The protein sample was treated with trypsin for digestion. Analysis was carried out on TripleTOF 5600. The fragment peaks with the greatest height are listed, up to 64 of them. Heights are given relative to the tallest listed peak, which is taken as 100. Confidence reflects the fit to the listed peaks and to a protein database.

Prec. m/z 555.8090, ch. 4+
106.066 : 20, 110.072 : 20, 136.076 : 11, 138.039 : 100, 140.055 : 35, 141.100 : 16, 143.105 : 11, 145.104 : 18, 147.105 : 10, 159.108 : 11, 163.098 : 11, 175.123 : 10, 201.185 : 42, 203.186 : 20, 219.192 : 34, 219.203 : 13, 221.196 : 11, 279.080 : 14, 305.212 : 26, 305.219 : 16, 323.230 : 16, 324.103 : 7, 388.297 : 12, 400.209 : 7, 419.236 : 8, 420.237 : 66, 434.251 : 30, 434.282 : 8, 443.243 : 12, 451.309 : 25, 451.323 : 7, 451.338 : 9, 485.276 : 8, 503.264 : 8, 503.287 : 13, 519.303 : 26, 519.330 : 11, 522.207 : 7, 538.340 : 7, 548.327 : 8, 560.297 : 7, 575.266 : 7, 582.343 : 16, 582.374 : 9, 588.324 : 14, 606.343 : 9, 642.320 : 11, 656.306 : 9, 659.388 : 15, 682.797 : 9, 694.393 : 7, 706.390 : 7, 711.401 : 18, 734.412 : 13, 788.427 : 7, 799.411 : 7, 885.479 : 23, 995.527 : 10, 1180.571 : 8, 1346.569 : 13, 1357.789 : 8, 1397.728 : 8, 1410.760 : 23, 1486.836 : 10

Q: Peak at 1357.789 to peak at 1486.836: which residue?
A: Between the peaks lies a gap of 129.047, matching glutamate (E), for which the residue mass is 129.043.

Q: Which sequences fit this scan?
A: [iTRAQ8plex]-DVSQEDK[iTRAQ8plex]VEMK[iTRAQ8plex]
Confidence in the match: 99%

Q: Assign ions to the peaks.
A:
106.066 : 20 [?], 110.072 : 20 [?], 136.076 : 11 [?], 138.039 : 100 [?], 140.055 : 35 [?], 141.100 : 16 [?], 143.105 : 11 [?], 145.104 : 18 [?], 147.105 : 10 [?], 159.108 : 11 [?], 163.098 : 11 [?], 175.123 : 10 [?], 201.185 : 42 [?], 203.186 : 20 [?], 219.192 : 34 [?], 219.203 : 13 [?], 221.196 : 11 [?], 279.080 : 14 [?], 305.212 : 26 [tag ion], 305.219 : 16 [?], 323.230 : 16 [?], 324.103 : 7 [?], 388.297 : 12 [?], 400.209 : 7 [?], 419.236 : 8 [?], 420.237 : 66 [b1], 434.251 : 30 [?], 434.282 : 8 [?], 443.243 : 12 [?], 451.309 : 25 [?], 451.323 : 7 [y1], 451.338 : 9 [?], 485.276 : 8 [?], 503.264 : 8 [?], 503.287 : 13 [?], 519.303 : 26 [b2], 519.330 : 11 [?], 522.207 : 7 [?], 538.340 : 7 [?], 548.327 : 8 [?], 560.297 : 7 [?], 575.266 : 7 [?], 582.343 : 16 [?], 582.374 : 9 [?], 588.324 : 14 [b3-H2O], 606.343 : 9 [b3], 642.320 : 11 [?], 656.306 : 9 [?], 659.388 : 15 [?], 682.797 : 9 [?], 694.393 : 7 [?], 706.390 : 7 [?], 711.401 : 18 [y3], 734.412 : 13 [b4], 788.427 : 7 [?], 799.411 : 7 [?], 885.479 : 23 [b10++], 995.527 : 10 [?], 1180.571 : 8 [?], 1346.569 : 13 [?], 1357.789 : 8 [y6], 1397.728 : 8 [?], 1410.760 : 23 [b7], 1486.836 : 10 [y7]

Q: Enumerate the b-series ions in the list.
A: b1, b2, b3, b4, b7 and b10.